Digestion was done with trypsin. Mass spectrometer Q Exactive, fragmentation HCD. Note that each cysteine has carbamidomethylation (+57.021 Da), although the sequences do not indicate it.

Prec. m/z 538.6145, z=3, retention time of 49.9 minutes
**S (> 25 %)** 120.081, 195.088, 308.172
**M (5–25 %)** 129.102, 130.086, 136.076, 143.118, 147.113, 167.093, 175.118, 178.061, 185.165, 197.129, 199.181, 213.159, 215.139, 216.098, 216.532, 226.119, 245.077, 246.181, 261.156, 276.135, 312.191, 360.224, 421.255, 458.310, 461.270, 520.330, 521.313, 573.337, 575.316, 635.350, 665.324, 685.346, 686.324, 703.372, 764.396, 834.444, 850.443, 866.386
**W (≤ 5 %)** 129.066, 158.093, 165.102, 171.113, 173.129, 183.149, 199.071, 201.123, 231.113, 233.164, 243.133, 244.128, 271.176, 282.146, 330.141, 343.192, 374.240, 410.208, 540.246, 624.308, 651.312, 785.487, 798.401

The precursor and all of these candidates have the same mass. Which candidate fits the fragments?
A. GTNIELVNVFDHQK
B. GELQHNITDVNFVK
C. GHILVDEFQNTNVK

Answer: C
Matched ions (b and y): 1 for A, 3 for B and 13 for C.

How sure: almost certain
Fragment matches:
ion	m/z
immonium F	120.081
y1-H2O	129.102
y1-NH3	130.086
y1	147.113
a2	167.093
internal LV-CO	185.165
b2	195.088
internal LV	213.159
internal NT	216.098
internal DE	245.077
y2	246.181
internal FQ	276.135
b3	308.172
internal NTN	330.141
y3	360.224
b4	421.255
y4	461.270
b5	520.330
y5	575.316
b6	635.350
y6	703.372
b7	764.396
y7	850.443